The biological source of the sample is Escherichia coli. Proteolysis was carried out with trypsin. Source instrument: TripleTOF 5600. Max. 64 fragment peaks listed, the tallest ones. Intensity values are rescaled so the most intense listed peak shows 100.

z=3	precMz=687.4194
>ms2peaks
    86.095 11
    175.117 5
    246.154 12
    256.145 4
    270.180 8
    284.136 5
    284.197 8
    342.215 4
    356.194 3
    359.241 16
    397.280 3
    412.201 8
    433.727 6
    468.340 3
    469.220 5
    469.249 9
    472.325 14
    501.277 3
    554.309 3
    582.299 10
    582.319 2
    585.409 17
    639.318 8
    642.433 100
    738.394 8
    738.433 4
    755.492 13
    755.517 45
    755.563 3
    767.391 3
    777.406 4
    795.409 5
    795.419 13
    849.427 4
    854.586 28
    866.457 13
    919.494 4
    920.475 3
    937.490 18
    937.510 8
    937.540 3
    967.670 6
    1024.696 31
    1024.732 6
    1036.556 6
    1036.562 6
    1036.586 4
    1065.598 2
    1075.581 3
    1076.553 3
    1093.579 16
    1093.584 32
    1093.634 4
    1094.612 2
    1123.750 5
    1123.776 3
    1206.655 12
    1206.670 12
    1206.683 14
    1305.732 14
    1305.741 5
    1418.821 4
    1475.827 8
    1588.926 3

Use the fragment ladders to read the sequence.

The precursor ion (m/z 687.4194, charge 3+) has a neutral mass of 2059.236 Da.

Start at 19.018 (water plus a proton) and follow the y series from the C-terminus:
y1 175.117: +156.099 = R
y2 246.154: +71.037 = A
y3 359.241: +113.087 = L/I
y4 472.325: +113.084 = L/I
y5 585.409: +113.084 = L/I
y6 642.433: +57.024 = G
y7 755.517: +113.084 = L/I
y8 854.586: +99.069 = V
y9 967.670: +113.084 = L/I
y10 1024.696: +57.026 = G
y11 1123.750: +99.054 = V
From: last y ion; to: whole peptide (MH+); difference: 936.49 = a gap of unknown composition

b ions in order from the N-terminus, measured from a proton (1.007):
b2 284.136: +283.129 = a gap that could be P + W
b3 412.201: +128.065 = Q
b4 469.220: +57.019 = G
b5 582.299: +113.079 = L/I
b6 639.318: +57.019 = G
b7 738.394: +99.076 = V
b8 795.419: +57.025 = G
b9 866.457: +71.038 = A
b10 937.490: +71.033 = A
b11 1036.556: +99.066 = V
b12 1093.579: +57.023 = G
b13 1206.670: +113.091 = L/I
b14 1305.732: +99.062 = V
b15 1418.821: +113.089 = L/I
b16 1475.827: +57.006 = G
b17 1588.926: +113.099 = L/I

Result: {283.129}QGLGVGAAVGLVLGLLLAR, incomplete where a mass is shown. L stands for leucine or isoleucine, which have the same mass.

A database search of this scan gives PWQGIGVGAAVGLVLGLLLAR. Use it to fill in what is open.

- PW: calculated 283.132, observed 283.129
Calculated mass 2059.231 Da; observed 2059.236 Da.

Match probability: 0.99
Annotated peaks: 642.433 is y(6) | 755.517 is y(7) | 1024.696 is y(10) | 854.586 is y(8) | 937.490 is b(10) | 585.409 is y(5) | 1093.579 is b(12) | 359.241 is y(3) | 1305.732 is b(14) | 472.325 is y(4) | 795.419 is b(8) | 866.457 is b(9) | 246.154 is y(2) | 1206.670 is b(13) | 86.095 is imm(L/I) | 582.299 is b(5) | 1475.827 is b(16) | 412.201 is b(3) | 270.180 is int IGV | 284.197 is int LGL | 738.394 is b(7) | 639.318 is b(6) | 967.670 is y(9) | 1036.556 is b(11) | 175.117 is y(1) | 284.136 is b(2) | 469.220 is b(4) | 1123.750 is y(11) | 849.427 is b(9)-NH3 | 342.215 is y(3)-NH3 | 256.145 is a(2) | 777.406 is b(8)-H2O | 919.494 is b(10)-H2O | 1418.821 is b(15) | 554.309 is a(5) | 1076.553 is b(12)-NH3 | 920.475 is b(10)-NH3 | 397.280 is int LGLL | 356.194 is int QGIG | 1588.926 is b(17) | 1075.581 is b(12)-H2O